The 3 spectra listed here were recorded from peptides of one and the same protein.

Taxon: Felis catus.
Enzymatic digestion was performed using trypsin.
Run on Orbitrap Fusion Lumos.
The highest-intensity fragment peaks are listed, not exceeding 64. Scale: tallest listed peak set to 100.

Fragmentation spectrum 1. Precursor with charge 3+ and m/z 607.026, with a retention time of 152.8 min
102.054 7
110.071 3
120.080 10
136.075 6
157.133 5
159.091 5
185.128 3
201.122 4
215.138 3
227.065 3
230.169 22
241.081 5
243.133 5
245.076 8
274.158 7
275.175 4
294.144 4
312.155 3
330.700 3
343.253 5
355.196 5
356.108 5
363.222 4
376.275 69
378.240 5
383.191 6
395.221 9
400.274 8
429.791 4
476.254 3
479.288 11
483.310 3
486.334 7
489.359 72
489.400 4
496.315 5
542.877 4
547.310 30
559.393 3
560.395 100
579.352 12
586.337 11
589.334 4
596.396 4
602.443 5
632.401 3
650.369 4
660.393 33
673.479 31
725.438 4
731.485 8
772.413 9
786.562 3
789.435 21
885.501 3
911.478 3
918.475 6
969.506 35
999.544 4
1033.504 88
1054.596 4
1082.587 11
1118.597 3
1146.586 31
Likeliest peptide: (tmt)-LGM(ox)LEEDLIALK(tmt)
Probability correct: 0.99
Ion assignments: imm E = 102.054; int IA-CO = 157.133; int IA = 185.128; int LE-CO = 215.138; int ED-H2O = 227.065; tag ion = 230.169; int LE = 243.133; int ED = 245.076; b1 = 343.253; y1 = 376.275; b2 = 400.274; b3-CH4SO = 483.310; y2 = 489.359; b3 = 547.310; y3 = 560.395; b4-CH4SO = 596.396; a4 = 632.401; b4 = 660.393; y4 = 673.479; b5-CH4SO = 725.438; y5 = 786.562; b5 = 789.435; b6 = 918.475; b7-CH4SO = 969.506; b7 = 1033.504; b8-CH4SO = 1082.587; a8 = 1118.597; b8 = 1146.586

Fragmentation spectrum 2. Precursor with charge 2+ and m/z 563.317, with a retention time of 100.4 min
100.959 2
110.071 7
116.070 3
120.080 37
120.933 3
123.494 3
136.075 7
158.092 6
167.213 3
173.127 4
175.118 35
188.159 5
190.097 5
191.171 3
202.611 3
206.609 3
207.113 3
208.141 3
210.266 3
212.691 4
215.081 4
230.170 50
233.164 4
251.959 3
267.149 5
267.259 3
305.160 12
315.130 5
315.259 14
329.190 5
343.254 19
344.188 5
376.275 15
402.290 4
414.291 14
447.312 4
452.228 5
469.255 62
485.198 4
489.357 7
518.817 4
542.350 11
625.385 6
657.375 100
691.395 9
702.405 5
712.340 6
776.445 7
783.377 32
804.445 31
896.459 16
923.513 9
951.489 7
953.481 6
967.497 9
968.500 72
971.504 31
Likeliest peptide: (tmt)-IAQDFFR
Probability correct: 0.99
Ion assignments: imm F = 120.080; y1-NH3 = 158.092; y1 = 175.118; tag ion = 230.170; y2-NH3 = 305.160; int AQD = 315.130; a1 = 315.259; b1 = 343.254; b2 = 414.291; y3-NH3 = 452.228; y3 = 469.255; b3 = 542.350; b4 = 657.375; y5 = 712.340; a5 = 776.445; y6 = 783.377; b5 = 804.445

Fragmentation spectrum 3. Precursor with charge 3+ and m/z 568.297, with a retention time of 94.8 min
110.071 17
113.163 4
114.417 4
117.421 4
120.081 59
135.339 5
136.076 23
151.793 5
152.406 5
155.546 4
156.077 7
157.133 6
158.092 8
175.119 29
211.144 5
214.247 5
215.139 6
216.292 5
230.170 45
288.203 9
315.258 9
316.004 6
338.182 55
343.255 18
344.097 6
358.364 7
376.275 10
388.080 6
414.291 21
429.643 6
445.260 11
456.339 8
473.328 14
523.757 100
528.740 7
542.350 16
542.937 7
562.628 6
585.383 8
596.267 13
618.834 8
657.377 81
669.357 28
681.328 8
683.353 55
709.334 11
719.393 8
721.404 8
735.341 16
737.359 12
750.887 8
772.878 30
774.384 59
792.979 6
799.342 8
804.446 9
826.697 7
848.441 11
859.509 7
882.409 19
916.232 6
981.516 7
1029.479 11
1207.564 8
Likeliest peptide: (tmt)-IAQDFFREEYR
Probability correct: 0.99
Ion assignments: imm F = 120.081; imm Y = 136.076; y1-NH3 = 158.092; y1 = 175.119; tag ion = 230.170; a1 = 315.258; y2 = 338.182; b1 = 343.255; b2 = 414.291; y7^2 = 523.757; b3 = 542.350; y4 = 596.267; b8^2 = 618.834; b4 = 657.377; b9^2 = 683.353; y5-NH3 = 735.341; b5 = 804.446; y6-NH3 = 882.409; y7-NH3 = 1029.479

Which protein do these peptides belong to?
3-hydroxyisobutyryl-CoA hydrolase (HIBCH, A0ABI7ZCK7).

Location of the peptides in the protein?
IAQDFFR (113-119), IAQDFFREEYR (113-123), LGMLEEDLIALK (222-233).

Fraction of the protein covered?
The peptides include 23 of the 418 residues of the protein (6%).